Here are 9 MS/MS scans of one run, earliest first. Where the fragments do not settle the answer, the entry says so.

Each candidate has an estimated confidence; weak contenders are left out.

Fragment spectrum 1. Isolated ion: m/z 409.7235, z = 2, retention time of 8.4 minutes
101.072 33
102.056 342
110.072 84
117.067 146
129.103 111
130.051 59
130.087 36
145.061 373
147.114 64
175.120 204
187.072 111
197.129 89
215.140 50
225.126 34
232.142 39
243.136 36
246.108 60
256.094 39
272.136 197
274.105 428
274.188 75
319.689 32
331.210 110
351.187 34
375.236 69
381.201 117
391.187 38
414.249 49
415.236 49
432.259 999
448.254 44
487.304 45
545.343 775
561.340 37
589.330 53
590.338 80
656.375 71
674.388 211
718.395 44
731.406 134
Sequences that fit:
#1 SGELGTVR [very strong, 99%]
Species: Acididesulfobacillus acetoxydans
Interpreted peaks:
102.056: Imm-E
117.067: a(2)
145.061: b(2)
175.120: y(1)
187.072: internal-GE
215.140: internal-EL-CO
225.126: internal-EL-H2O
243.136: internal-EL
246.108: a(3)
256.094: b(3)-H2O
274.105: b(3)
274.188: y(2)
375.236: y(3)
414.249: y(4)-H2O
415.236: y(4)-NH3
432.259: y(4)
545.343: y(5)
656.375: y(6)-H2O
674.388: y(6)
731.406: y(7)

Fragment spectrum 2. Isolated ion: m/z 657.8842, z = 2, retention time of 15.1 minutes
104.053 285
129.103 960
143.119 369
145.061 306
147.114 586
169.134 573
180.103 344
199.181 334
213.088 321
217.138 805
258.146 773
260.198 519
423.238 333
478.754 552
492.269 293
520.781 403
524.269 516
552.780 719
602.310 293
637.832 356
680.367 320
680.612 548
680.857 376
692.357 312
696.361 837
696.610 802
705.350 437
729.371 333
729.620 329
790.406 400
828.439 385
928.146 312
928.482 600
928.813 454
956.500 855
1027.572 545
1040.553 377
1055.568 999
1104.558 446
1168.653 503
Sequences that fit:
#1 LFRPANEQVLK [strong, 90%]
Species: Acididesulfobacillus acetoxydans
Interpreted peaks:
129.103: y(1)-H2O
147.114: y(1)
260.198: y(2)
478.754: b(8)^2
828.439: b(7)
956.500: b(8)
1027.572: a(9)
1055.568: b(9)
1168.653: b(10)

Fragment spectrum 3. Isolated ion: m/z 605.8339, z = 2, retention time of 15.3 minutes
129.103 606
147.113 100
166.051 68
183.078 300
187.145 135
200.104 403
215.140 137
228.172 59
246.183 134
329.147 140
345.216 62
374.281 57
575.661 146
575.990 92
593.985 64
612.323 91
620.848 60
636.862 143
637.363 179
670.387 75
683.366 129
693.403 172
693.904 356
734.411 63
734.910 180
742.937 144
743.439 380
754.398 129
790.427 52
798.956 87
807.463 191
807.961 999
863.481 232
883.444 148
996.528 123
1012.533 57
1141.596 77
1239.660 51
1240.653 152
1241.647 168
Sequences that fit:
#1 TLLEAAAAHTGR [strong, 90%]
Species: Acididesulfobacillus acetoxydans
Interpreted peaks:
187.145: a(2)
215.140: b(2)
612.323: y(6)
670.387: b(7)
683.366: y(7)
754.398: y(8)
883.444: y(9)
996.528: y(10)

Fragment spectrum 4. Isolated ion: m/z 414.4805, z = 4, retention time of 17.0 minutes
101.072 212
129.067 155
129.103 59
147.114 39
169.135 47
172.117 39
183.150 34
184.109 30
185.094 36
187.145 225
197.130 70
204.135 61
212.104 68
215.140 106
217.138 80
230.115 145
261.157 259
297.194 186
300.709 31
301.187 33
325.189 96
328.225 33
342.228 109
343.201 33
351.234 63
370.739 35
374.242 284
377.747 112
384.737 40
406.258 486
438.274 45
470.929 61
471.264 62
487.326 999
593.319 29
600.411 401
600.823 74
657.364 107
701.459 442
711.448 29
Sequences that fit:
#1 MIPLARPDITDREK [strong, 90%]
Species: Acididesulfobacillus acetoxydans
Interpreted peaks:
129.103: y(1)-H2O
147.114: y(1)
217.138: a(2)
470.929: y(12)^3
471.264: y(12)^3 13C
600.823: y(10)^2
657.364: y(11)^2
Probably co-isolated: GATILLGGK, 2+, precursor 415.26. Ions: b(2) 129.067, y(2) 204.135, b(3) 230.115, y(3) 261.157, y(4) 374.242, y(5) 487.326, y(6) 600.411, y(7) 701.459

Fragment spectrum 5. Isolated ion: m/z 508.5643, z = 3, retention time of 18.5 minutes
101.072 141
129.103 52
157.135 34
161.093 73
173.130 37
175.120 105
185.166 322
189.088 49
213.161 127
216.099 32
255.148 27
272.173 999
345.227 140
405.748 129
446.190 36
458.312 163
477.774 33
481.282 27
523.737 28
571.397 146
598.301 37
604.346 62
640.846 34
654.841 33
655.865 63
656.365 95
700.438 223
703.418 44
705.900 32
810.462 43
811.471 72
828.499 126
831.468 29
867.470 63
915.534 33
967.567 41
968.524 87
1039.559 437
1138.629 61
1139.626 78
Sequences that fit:
#1 EMTVEEATHDSFK [weak, 60%]
Interpreted peaks:
129.103: y(1)-H2O
Probably co-isolated: TSQEIIGLR, 2+, precursor 508.79. Ions: y(1) 175.120, b(2) 189.088, y(3) 345.227, b(4) 446.190, y(4) 458.312, y(6) 700.438, y(7) 828.499

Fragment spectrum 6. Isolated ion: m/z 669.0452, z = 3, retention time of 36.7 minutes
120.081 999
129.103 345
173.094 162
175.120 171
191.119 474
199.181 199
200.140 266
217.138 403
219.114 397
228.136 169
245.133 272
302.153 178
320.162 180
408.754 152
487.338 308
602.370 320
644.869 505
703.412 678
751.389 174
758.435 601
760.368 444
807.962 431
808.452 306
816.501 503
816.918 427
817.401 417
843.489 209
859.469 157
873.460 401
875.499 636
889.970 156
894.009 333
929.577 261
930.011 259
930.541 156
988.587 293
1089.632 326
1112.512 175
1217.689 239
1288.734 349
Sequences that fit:
#1 FATAVNIAQTLGSLEKVSR [very strong, 99%]
Species: Acididesulfobacillus acetoxydans
Interpreted peaks:
120.081: Imm-F
173.094: internal-AT
175.120: y(1)
191.119: a(2)
200.140: internal-NI-CO
219.114: b(2)
228.136: internal-NI
302.153: b(3)-H2O
320.162: b(3)
644.869: y(12)^2
758.435: y(14)^2
807.962: y(15)^2
843.489: y(16)^2
875.499: y(8)
894.009: y(17)^2
988.587: y(9)
1089.632: y(10)
1217.689: y(11)
1288.734: y(12)
Probably co-isolated: MLMTKDDLTRDQALLLLTDLAKR, 4+, precursor 669.38. Ions: b(2) 245.133, y(4) 487.338, y(5) 602.370, y(6) 703.412, y(7) 816.501, y(8) 929.577

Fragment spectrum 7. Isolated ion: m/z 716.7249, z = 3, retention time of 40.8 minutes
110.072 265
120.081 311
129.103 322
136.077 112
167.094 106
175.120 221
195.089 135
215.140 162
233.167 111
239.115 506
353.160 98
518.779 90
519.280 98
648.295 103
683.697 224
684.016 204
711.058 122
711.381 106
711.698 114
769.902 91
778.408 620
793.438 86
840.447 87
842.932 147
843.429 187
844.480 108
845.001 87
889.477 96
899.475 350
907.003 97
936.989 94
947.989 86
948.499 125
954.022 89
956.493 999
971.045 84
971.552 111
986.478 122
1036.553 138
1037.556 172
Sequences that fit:
#1 ELGAVHYLTKPFDLFELR [weak, 60%]
Interpreted peaks:
110.072: Imm-H
120.081: Imm-F
136.077: Imm-Y
175.120: y(1)
215.140: a(2)
518.779: y(8)^2
519.280: y(8)^2 13C
711.058: prec-NH3^3
889.477: y(14)^2
1036.553: y(8)
1037.556: y(8) 13C

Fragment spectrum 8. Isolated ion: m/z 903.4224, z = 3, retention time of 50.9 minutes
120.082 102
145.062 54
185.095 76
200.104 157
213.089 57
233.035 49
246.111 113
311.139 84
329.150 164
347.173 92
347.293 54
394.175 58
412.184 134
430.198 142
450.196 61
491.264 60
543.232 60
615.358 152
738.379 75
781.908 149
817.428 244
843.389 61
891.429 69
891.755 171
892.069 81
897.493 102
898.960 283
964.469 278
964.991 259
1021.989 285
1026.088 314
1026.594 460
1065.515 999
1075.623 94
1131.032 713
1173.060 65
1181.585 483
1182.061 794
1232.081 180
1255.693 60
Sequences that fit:
#1 SGTTTMSDMYASMDRVAEAVLSAGTR [strong, 90%]
Species: Acididesulfobacillus acetoxydans
Interpreted peaks:
145.062: b(2)
246.111: b(3)
329.150: b(4)-H2O
430.198: b(5)-H2O
491.264: y(5)
615.358: y(12)^2
781.908: y(15)^2
817.428: y(16)^2
898.960: y(17)^2
1021.989: y(19)^2
1065.515: y(20)^2
1131.032: y(21)^2
1232.081: y(23)^2

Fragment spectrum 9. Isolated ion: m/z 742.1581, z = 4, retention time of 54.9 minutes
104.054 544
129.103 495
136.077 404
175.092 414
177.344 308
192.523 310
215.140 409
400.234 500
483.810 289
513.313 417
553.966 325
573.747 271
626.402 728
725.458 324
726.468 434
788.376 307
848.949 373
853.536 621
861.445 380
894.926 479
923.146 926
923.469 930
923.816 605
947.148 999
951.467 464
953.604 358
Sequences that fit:
#1 TLMSNAYNLAHSVAQADLLVGAVLIPGAR [weak, 60%]
Interpreted peaks:
104.054: Imm-M
136.077: Imm-Y
215.140: b(2)
400.234: y(4)
513.313: y(5)
626.402: y(6)
725.458: y(7)
853.536: y(9)

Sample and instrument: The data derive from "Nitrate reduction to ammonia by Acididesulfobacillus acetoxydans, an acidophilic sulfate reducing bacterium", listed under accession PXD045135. The sample derives from Acididesulfobacillus acetoxydans. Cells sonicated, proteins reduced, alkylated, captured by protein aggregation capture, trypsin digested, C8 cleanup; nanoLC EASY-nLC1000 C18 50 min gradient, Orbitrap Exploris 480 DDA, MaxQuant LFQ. Protease used: trypsin. MS/MS on Orbitrap Exploris 480, fragmentation by HCD.